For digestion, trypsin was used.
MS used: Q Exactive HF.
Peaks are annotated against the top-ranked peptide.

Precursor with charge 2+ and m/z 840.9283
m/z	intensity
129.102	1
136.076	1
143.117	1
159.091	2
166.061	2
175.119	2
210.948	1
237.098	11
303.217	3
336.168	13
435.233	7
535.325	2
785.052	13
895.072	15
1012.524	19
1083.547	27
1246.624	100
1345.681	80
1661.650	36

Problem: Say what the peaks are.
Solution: y1 175.119, y9 1012.524, y10 1083.547, y11 1246.624, y12 1345.681, b1 166.061, b2 237.098, b3 336.168, b4 435.233, imm(Y) 136.076

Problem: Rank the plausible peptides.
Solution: {"(fo)-HAVVYATGINTFFGR": "strong"}

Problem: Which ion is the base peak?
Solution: m/z 1246.624 is y11: the last 11 residues (YATGINTFFGR), charge 1+.

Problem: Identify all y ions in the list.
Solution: y1, y9, y10, y11 and y12.